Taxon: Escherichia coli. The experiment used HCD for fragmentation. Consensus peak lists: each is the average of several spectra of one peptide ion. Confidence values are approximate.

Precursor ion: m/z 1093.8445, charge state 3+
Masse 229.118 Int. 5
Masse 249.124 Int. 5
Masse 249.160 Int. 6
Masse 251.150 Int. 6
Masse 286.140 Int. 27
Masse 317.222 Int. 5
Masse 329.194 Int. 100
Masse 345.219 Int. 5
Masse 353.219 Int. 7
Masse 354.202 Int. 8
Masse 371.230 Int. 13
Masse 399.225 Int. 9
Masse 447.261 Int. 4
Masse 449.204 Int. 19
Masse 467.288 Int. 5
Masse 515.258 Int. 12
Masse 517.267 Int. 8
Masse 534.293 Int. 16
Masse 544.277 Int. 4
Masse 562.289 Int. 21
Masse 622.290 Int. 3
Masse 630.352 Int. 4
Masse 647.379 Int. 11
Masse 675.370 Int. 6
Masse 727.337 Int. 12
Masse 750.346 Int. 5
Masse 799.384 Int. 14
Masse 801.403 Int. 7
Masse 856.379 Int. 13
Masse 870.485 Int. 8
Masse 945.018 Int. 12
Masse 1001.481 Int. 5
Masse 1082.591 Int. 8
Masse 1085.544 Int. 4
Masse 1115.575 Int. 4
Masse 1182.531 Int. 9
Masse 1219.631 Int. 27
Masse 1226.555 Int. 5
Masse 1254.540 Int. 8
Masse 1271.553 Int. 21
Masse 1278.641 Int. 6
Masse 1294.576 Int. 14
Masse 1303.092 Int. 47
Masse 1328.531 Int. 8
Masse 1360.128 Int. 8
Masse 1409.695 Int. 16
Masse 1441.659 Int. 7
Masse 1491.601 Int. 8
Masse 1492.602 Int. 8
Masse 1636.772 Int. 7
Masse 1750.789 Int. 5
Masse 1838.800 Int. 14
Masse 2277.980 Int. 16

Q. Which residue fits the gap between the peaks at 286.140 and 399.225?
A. The residue matching the gap of 113.085 is leucine or isoleucine (L/I), residue mass 113.084.

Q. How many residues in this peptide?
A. 31 amino acid residues.

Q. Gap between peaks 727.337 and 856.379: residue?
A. gap=129.042; residue=glutamate (E); residue mass=129.043

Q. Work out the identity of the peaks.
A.
- y3 +PGR, 329.194
- y5 +AD, 515.258
- y7 +PD, 727.337
- y8 +E, 856.379
- y13, 1328.531
- y14 +Y, 1491.601
- y17 +PHL, 1838.800
- y22 2+, 1182.531
- y25 2+ +PGS, 1303.092
- b2 +LD, 229.118
- b3 +G, 286.140
- b4 +I, 399.225
- b5 +Y, 562.289
- b6 +L, 675.370
- y25-NH3 2+, 1294.576
- b5-H2O, 544.277
- a4, 371.230
- a5, 534.293
- a6, 647.379
- HL internal, 251.150
- GIYL internal, 447.261
- DGIY internal, 449.204
- y14 isotope, 1492.602

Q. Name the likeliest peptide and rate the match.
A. {"LDGIYLPGSPSNVQPHLYGENGDEPDADPGR": "high"}